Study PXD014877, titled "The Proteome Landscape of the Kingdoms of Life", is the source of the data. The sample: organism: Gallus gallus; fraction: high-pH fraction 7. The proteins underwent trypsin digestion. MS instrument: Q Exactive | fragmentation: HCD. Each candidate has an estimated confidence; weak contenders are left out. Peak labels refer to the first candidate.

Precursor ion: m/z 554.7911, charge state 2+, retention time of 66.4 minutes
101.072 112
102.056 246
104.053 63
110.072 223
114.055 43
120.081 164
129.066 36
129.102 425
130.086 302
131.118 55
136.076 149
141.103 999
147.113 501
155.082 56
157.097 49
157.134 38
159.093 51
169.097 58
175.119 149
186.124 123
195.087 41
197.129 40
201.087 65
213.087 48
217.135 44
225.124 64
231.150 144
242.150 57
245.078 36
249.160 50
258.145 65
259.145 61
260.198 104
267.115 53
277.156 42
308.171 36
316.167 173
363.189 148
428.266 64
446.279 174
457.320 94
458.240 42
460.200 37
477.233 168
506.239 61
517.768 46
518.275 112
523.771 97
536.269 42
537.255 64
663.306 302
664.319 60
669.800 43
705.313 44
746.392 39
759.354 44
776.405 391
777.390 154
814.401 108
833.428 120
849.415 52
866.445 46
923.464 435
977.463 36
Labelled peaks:
147.113 y(1)+
363.189 y(3)+
477.233 y(4)+
663.306 y(5)+
776.405 y(6)+
923.464 y(7)+
446.279 b(3)+
746.392 b(5)+
833.428 b(6)+
129.102 y(1)-H2O+
130.086 y(1)-NH3+
258.145 y(2)-H2O+
460.200 y(4)-NH3+
759.354 y(6)-NH3+
316.167 b(2)-NH3+
428.266 b(3)-H2O+
308.171 b(4)-NH3++
102.056 imm E
120.081 imm F
159.093 imm W
Shortlist:
1. K[Carbamidomethyl]FIWNSEK, probability 0.75
2. [Carbamidomethyl]-KFIWNSEK, probability 0.15
Too few site-determining ions to place the modification firmly.